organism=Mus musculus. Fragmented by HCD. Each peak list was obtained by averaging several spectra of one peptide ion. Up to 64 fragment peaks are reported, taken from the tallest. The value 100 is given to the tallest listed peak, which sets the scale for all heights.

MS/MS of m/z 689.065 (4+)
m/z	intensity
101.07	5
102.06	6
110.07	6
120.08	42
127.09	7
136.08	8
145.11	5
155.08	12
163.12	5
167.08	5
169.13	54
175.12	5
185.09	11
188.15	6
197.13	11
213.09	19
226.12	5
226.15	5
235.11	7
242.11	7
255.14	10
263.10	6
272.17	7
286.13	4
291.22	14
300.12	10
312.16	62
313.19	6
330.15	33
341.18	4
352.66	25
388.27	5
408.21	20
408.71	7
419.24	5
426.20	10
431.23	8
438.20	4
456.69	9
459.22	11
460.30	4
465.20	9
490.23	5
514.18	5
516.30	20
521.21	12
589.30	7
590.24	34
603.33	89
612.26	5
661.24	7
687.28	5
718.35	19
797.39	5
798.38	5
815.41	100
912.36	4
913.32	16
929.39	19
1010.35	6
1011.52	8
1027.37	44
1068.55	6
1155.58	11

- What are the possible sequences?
  [iTRAQ4plex]-TC[Carbamidomethyl]DS[Phospho]PQNPVDFISGPVPDSPFPR
Match probability: 99%

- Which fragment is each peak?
  815.41 = y7, 603.33 = y5, 312.16 = int PVD, 169.13 = int PV-CO, 1027.37 = b7, 120.08 = immonium F, 590.24 = b4-H3PO4, 516.30 = y4, 408.21 = y7 2+, 718.35 = y6, 929.39 = b7-H3PO4, 213.09 = int PD, 913.32 = b6, 521.21 = b3, 155.08 = int GP, 1155.58 = y11, 459.22 = int PVDF, 197.13 = int PV, 185.09 = int SP, 255.14 = y2-NH3, 426.20 = int NPVD, 300.12 = int PDS, 1011.52 = y9, 272.17 = y2, 127.09 = int GP-CO, 235.11 = int DF-CO, 242.11 = int SGP, 408.71 = y7 2+ 13C, 263.10 = int DF, 1010.35 = b7-NH3, 1068.55 = y10, 687.28 = b5-H3PO4, 175.12 = y1, 101.07 = immonium Q, 167.08 = int SP-H2O, 798.38 = y7-NH3, 226.12 = int PQ, 145.11 = whole tag, 797.39 = y7-H2O, 419.24 = y3, 341.18 = int SGPV

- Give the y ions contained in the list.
  y1, y2, y3, y4, y5, y6, y7, y9, y10 and y11.